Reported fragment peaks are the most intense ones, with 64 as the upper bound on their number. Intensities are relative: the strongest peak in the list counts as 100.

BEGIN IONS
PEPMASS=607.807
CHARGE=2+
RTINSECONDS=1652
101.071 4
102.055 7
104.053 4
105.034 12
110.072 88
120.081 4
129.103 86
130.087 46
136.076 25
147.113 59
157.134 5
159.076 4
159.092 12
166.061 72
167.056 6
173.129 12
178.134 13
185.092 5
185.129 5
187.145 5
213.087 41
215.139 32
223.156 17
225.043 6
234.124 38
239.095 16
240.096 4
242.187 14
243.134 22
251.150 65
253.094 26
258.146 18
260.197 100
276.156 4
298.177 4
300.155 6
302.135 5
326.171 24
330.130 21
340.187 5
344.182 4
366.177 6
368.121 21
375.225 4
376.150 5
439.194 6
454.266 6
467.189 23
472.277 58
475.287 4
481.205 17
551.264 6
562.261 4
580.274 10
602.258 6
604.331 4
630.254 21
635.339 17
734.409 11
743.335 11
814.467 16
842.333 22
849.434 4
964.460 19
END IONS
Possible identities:
1. IHDDVYPDLK (0.99)
Monoisotopic mass: 1213.5979 Da
Share of listed intensity explained: 67%
Stretches of unproven order: none
Annotated peaks:
ion	m/z
imm(H)	110.072
y1-H2O	129.103
y1-NH3	130.087
imm(Y)	136.076
y1	147.113
int. PD-CO	185.092
int. PD	213.087
a2	223.156
y2-H2O	242.187
b2	251.150
int. HD	253.094
y2	260.197
int. PDL	326.171
int. DDV	330.130
b3	366.177
int. HDD	368.121
y3	375.225
int. YPD	376.150
y4-H2O	454.266
int. HDDV	467.189
y4	472.277
b4	481.205
y9++	551.264
b5-H2O	562.261
b5	580.274
y5	635.339
y6	734.409
b6	743.335
y7	849.434
y8	964.460

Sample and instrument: This sample is of Mus musculus origin. Epithelial cells were lysed in boiling SDS buffer, digested with LysC by FASP and fractionated by SAX into pH fractions. Mucus samples were prepared by FASP with guanidinium chloride. Analysis was by nanoLC-MS/MS on a Q Exactive. Experimental condition: fraction: SAX fraction pH 3. Which fragmentation method? HCD.